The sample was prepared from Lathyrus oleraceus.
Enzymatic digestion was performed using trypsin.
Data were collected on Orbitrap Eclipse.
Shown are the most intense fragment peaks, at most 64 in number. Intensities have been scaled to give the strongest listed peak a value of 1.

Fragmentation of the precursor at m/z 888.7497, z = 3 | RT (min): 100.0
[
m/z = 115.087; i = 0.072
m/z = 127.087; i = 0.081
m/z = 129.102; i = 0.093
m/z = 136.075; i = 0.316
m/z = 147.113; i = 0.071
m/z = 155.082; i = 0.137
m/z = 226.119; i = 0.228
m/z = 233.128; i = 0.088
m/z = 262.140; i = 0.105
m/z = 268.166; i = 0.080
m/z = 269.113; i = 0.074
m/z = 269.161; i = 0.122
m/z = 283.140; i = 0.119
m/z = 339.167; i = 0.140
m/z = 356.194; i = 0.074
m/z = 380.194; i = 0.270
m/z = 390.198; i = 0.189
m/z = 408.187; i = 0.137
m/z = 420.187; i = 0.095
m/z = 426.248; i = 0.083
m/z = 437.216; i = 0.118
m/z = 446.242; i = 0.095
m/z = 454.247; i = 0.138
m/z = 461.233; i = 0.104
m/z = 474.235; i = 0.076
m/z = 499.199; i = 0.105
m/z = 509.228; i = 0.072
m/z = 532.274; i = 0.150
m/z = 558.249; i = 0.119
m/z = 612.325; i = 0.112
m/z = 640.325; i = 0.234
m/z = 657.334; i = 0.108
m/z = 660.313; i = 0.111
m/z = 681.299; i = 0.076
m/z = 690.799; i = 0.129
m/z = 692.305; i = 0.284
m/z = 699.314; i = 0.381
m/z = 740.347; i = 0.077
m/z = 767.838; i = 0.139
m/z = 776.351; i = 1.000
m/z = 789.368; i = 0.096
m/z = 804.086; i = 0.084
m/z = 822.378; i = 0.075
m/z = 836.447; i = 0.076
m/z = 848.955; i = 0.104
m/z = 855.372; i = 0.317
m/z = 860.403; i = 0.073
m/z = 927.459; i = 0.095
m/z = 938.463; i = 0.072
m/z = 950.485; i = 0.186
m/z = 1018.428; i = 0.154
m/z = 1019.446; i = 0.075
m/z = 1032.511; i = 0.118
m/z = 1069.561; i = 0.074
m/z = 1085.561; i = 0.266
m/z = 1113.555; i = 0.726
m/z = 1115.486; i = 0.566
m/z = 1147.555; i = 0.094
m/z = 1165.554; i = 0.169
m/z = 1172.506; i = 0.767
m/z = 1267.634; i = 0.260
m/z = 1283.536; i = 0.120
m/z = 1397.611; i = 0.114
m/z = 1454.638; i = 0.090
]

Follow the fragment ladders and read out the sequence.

At charge 3+, a precursor m/z of 888.7497 gives a neutral mass of 2663.227 Da.

y ions, from the C-terminus, starting at water plus a proton (19.018):
y1 147.113: +128.095 = K
y2 262.140: +115.027 = D
y? 390.198: +128.058 = a gap (could be Q, or A + G, in either order)
y? 461.233: +71.035 = A
y? 532.274: +71.041 = A
y? 692.305: +160.031 = C(+57.02)
y? 855.372: +163.067 = Y
y? 1018.428: +163.056 = Y
y? 1115.486: +97.058 = P
y? 1172.506: +57.020 = G
y? 1397.611: +225.105 = a gap (could be P + Q, in either order)
y? 1454.638: +57.027 = G
From: last y ion; to: whole peptide (MH+); difference: 1209.60 = unidentified residues

b ladder as read from the N-terminus, with a proton (1.007) as the base:
b? 454.247: +453.240 = unidentified residues
b? 640.325: +186.078 = W
b? 836.447: +196.122 = a gap (could be P + V, in either order)
b? 950.485: +114.038 = tentatively N, or G + G
b? 1113.555: +163.070 = Y
b? 1267.634: +154.079 = a gap (could be G + P, in either order)

Joining the ladders at b 1113.555 and y 1454.638: 97.05 = P

Together the steps give (453.240 Da)W(196.122 Da)(114.038 Da)YPG(225.105 Da)GPYYC(cam)AA(128.058 Da)DK, with each open stretch written as its mass.

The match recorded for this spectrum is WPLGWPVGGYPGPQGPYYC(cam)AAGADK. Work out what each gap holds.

- WPLG: calculated 453.238, observed 453.240
- PV: calculated 196.121, observed 196.122
- GG: calculated 114.043, observed 114.038
- PQ: calculated 225.111, observed 225.105
- GA: calculated 128.059, observed 128.058
Calculated mass 2663.227 Da; observed 2663.227 Da.

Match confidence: 99%
Assigned peaks:
| m/z | ion |
|---|---|
| 127.09 | internal PG-CO |
| 129.10 | y1-H2O |
| 136.08 | imm(Y) |
| 147.11 | y1 |
| 155.08 | internal PG |
| 226.12 | internal PQ |
| 262.14 | y2 |
| 268.17 | internal PLG |
| 283.14 | internal GPQ |
| 380.19 | internal PGPQ |
| 390.20 | y4 |
| 426.25 | a4 |
| 437.22 | internal PGPQG |
| 454.25 | b4 |
| 461.23 | y5 |
| 474.24 | internal PVGGY |
| 532.27 | y6 |
| 558.25 | y10(2+) |
| 640.33 | b5 |
| 690.80 | y13-NH3(2+) |
| 692.31 | y7 |
| 699.31 | y13(2+) |
| 767.84 | y15-NH3(2+) |
| 776.35 | y15(2+) |
| 836.45 | b7 |
| 855.37 | y8 |
| 950.49 | b9 |
| 1018.43 | y9 |
| 1085.56 | a10 |
| 1113.56 | b10 |
| 1115.49 | y10 |
| 1172.51 | y11 |
| 1267.63 | b12 |
| 1283.54 | y12-NH3 |
| 1397.61 | y13 |
| 1454.64 | y14 |